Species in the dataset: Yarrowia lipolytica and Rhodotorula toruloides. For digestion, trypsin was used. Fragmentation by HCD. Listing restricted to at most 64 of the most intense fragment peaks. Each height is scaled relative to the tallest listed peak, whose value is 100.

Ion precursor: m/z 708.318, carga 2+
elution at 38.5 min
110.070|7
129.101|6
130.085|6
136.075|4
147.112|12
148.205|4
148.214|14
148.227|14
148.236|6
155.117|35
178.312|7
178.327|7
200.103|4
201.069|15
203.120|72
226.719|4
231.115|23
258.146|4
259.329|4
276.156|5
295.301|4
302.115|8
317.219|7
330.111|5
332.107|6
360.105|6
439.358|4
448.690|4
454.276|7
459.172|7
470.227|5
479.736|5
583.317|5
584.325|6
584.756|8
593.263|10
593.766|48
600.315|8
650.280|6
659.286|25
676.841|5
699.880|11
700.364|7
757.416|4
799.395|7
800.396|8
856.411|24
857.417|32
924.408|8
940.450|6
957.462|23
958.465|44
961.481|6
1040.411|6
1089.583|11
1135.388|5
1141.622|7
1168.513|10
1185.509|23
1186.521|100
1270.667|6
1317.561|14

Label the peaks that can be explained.
147.112,y1
317.219,y3
454.276,y4
583.317,y5
799.395,y7
856.411,y8
957.462,y9
1185.509,y10
593.263,y10++
231.115,b2
459.172,b3
129.101,y1-H2O
130.085,y1-NH3
940.450,y9-NH3
470.227,y9-H2O++
584.756,y10-NH3++
650.280,y11-NH3++
203.120,a2
110.070,H immonium

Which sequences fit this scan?
VMC(+125.05)TGTDEHGLK
Estimated confidence: confident, 99%
Close rivals: nothing close